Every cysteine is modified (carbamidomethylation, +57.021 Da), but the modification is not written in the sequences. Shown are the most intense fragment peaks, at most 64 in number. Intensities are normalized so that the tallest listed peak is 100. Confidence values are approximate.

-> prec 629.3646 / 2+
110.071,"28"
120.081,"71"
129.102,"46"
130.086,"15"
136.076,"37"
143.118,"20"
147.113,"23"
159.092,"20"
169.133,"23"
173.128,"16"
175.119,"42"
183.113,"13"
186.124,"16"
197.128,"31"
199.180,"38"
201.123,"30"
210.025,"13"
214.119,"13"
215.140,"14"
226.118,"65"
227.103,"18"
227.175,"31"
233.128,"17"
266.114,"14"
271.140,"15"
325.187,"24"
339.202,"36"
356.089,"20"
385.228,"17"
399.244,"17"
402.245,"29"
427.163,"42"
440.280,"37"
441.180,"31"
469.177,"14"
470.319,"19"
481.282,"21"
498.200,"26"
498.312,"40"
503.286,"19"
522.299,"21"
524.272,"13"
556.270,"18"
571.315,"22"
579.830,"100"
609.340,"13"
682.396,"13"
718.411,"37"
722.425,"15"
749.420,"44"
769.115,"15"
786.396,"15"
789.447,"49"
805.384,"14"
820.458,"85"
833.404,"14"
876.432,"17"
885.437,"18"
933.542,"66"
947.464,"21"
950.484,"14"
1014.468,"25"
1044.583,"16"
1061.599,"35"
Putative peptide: VPQIAFVIT(fo)GGK (80%)
Precursor neutral mass: 1256.715 Da
Peak annotations:
110.071,"28" = ?
120.081,"71" = imm(F)
129.102,"46" = y1-H2O
130.086,"15" = y1-NH3
136.076,"37" = ?
143.118,"20" = ?
147.113,"23" = y1
159.092,"20" = ?
169.133,"23" = a2
173.128,"16" = ?
175.119,"42" = ?
183.113,"13" = ?
186.124,"16" = y2-H2O
197.128,"31" = b2
199.180,"38" = ?
201.123,"30" = ?
210.025,"13" = ?
214.119,"13" = ?
215.140,"14" = ?
226.118,"65" = ?
227.103,"18" = ?
227.175,"31" = ?
233.128,"17" = ?
266.114,"14" = ?
271.140,"15" = ?
325.187,"24" = b3
339.202,"36" = int(PQI)
356.089,"20" = ?
385.228,"17" = ?
399.244,"17" = ?
402.245,"29" = ?
427.163,"42" = ?
440.280,"37" = ?
441.180,"31" = ?
469.177,"14" = ?
470.319,"19" = ?
481.282,"21" = ?
498.200,"26" = ?
498.312,"40" = ?
503.286,"19" = y5
522.299,"21" = y10-H2O^2+
524.272,"13" = ?
556.270,"18" = ?
571.315,"22" = y11-NH3^2+
579.830,"100" = y11^2+
609.340,"13" = ?
682.396,"13" = ?
718.411,"37" = ?
722.425,"15" = ?
749.420,"44" = y7
769.115,"15" = ?
786.396,"15" = ?
789.447,"49" = ?
805.384,"14" = ?
820.458,"85" = y8
833.404,"14" = ?
876.432,"17" = ?
885.437,"18" = ?
933.542,"66" = y9
947.464,"21" = ?
950.484,"14" = ?
1014.468,"25" = ?
1044.583,"16" = ?
1061.599,"35" = y10

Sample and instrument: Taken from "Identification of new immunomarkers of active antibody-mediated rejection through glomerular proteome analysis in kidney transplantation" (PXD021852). Source organism: Homo sapiens. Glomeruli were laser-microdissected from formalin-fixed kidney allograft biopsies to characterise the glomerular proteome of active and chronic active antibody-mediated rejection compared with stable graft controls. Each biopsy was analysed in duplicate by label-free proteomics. The sample: material: laser-microdissected glomeruli from FFPE kidney allograft biopsy. The proteins were cleaved with trypsin. Acquisition was done on Orbitrap Fusion Lumos.